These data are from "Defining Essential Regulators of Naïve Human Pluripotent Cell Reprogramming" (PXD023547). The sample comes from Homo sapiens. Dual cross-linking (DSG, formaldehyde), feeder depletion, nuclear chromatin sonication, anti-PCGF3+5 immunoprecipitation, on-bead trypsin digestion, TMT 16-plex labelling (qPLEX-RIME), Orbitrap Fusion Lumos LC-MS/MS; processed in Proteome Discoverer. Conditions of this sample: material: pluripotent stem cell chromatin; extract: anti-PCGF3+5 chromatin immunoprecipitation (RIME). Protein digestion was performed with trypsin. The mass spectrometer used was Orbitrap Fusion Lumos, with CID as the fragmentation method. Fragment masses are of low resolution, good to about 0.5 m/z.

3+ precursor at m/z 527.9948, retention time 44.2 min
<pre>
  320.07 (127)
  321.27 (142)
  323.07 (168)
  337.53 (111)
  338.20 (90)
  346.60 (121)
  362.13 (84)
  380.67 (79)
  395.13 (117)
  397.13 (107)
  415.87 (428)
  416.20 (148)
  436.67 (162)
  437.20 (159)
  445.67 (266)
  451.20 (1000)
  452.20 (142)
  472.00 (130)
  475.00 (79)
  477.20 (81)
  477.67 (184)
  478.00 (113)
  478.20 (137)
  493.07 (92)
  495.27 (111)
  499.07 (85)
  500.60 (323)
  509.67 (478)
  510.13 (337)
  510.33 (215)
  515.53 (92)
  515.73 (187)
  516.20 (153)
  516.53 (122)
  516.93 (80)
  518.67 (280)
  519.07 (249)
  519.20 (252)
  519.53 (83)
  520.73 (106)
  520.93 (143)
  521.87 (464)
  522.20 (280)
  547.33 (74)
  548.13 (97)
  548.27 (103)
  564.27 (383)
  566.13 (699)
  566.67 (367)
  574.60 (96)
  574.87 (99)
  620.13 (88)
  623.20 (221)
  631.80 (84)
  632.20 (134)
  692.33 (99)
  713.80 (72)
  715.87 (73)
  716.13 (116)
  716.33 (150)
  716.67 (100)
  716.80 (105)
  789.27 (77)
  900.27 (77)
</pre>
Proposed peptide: (tmtpro)-K(glut)ELTQIK(tmtpro) (high)
Mass error: -0.6 ppm
Intensity explained: 30%
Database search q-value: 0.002
Measured neutral mass: 1580.963 Da
Identified fragments: [(451.20, "y1"), (564.27, "y2"), (692.33, "y3"), (518.67, "y6^2+"), (789.27, "b3"), (509.67, "b5^2+"), (566.13, "b6^2+"), (522.20, "precursor-H2O^3+"), (452.20, "y1 isotope")]